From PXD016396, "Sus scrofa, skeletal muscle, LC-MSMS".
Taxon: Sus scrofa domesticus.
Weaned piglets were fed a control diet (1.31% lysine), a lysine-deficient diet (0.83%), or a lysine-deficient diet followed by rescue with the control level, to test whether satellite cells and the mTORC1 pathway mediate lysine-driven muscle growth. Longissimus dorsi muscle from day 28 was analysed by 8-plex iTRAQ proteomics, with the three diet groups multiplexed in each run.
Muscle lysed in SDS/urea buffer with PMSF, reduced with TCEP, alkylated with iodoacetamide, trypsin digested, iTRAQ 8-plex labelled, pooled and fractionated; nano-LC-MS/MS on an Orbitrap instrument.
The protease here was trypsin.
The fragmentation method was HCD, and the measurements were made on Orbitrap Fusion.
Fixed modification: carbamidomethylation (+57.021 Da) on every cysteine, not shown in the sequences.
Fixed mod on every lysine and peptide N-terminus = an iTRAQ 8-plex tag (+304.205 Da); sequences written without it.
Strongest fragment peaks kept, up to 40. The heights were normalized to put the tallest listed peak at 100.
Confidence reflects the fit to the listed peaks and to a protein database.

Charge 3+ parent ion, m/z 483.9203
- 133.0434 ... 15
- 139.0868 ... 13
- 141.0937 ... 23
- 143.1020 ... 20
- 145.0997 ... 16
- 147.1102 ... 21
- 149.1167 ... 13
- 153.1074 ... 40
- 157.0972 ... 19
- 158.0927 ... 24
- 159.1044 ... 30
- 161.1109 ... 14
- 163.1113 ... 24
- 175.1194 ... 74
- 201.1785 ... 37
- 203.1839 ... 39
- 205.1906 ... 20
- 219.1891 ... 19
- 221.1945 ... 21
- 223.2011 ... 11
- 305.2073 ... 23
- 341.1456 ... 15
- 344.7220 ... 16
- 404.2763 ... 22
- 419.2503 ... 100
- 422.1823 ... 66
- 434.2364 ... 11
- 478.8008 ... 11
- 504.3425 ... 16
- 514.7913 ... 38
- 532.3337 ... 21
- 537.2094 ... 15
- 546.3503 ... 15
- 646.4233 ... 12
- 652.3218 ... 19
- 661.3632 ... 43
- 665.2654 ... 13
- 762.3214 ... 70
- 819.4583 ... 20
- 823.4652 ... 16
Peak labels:
  419.2503 b1+
  175.1194 y1+
  762.3214 y6+
  422.1823 y3+
  514.7913 b6++
  158.0927 y1-NH3+
  532.3337 b2+
  504.3425 a2+
  344.7220 b3++
  133.0434 imm. C(cam)
  341.1456 internal-PQD
  537.2094 y4+
  665.2654 y5+
Putative IDs:
* NLRPQDSCR: near certain
Elemental formula: C51[13C]7H100N21[15N]O19S
Share of listed intensity explained: 46%
Measured neutral mass: 1448.739 Da
Stretches of unproven order: S7-C8